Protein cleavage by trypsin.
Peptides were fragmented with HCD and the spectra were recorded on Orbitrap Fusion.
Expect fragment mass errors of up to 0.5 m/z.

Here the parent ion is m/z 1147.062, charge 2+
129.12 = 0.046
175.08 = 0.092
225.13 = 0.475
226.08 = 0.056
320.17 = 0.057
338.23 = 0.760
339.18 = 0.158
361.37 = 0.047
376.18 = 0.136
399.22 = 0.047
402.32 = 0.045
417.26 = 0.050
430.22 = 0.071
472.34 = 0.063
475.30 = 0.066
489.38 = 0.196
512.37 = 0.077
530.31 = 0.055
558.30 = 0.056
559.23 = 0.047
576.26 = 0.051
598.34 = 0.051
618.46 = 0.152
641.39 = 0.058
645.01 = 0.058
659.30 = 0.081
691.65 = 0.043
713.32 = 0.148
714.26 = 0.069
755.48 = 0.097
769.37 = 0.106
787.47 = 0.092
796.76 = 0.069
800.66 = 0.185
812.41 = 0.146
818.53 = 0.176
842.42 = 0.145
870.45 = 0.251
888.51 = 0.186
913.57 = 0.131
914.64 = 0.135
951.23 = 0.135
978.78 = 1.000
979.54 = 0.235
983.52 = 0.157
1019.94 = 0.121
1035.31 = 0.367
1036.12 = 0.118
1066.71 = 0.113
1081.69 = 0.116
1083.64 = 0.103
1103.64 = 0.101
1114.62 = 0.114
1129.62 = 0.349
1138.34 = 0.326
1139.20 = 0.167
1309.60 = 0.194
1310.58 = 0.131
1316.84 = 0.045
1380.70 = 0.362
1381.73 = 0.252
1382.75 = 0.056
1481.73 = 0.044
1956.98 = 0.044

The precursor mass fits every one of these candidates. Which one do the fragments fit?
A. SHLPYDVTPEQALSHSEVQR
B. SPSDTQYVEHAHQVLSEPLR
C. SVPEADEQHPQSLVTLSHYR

Pick A, SHLPYDVTPEQALSHSEVQR. Tally of matched b and y ions: 17 for A, 3 for B and 5 for C.

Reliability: 98%
Fragment annotation:
m/z 175.08: y1
m/z 402.32: y3
m/z 618.46: y5
m/z 755.48: y6
m/z 842.42: y7
m/z 1380.70: y12
m/z 1481.73: y13
m/z 978.78: y17²⁺
m/z 1035.31: y18²⁺
m/z 1103.64: y19²⁺
m/z 225.13: b2
m/z 338.23: b3
m/z 598.34: b5
m/z 713.32: b6
m/z 812.41: b7
m/z 913.57: b8
m/z 320.17: b3-H2O
m/z 417.26: b4-H2O
m/z 1138.34: p-H2O²⁺
m/z 714.26: b6 M+1
m/z 1381.73: y12 M+1